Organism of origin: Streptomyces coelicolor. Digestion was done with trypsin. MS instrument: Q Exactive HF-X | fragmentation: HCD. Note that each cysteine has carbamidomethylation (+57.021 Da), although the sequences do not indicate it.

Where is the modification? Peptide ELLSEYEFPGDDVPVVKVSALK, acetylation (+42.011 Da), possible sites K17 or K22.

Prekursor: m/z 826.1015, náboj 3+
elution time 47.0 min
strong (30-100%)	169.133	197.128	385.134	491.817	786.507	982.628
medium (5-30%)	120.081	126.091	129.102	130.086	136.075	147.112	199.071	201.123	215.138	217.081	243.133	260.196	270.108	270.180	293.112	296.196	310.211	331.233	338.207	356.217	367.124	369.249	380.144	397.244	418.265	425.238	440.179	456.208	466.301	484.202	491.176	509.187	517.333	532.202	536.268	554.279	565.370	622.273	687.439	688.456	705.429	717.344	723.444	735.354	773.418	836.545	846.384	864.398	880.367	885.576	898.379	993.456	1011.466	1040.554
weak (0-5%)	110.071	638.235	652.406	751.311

The position is K17, as in ELLSEYEFPGDDVPVVK(ac)VSALK. It is K17, and not K22, that fits y1 at 147.112, y4 at 418.265 and y5 at 517.333.

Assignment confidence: 99%
Peak identities:
mz,ion
147.112,y1
260.196,y2
331.233,y3
418.265,y4
517.333,y5
687.439,y6
786.507,y7
885.576,y8
982.628,y9
491.817,y9++
243.133,b2
356.217,b3
735.354,b6
864.398,b7
1011.466,b8
129.102,y1-H2O
130.086,y1-NH3
201.123,y4-NH3++
338.207,b3-H2O
425.238,b4-H2O
554.279,b5-H2O
717.344,b6-H2O
846.384,b7-H2O
993.456,b8-H2O
215.138,a2
169.133,internal VP-CO
197.128,internal VP
199.071,internal SE-H2O
217.081,internal SE
270.108,internal PGD
270.180,internal VK(ac)
293.112,internal EY
296.196,internal VPV
369.249,internal VVK(ac)
380.144,internal SEY
385.134,internal PGDD
440.179,internal YEF
466.301,internal PVVK(ac)
484.202,internal PGDDV
509.187,internal SEYE
565.370,internal PVVK(ac)V
652.406,internal PVVK(ac)VS
120.081,F immonium
126.091,K(ac)-NH3 immonium
136.075,Y immonium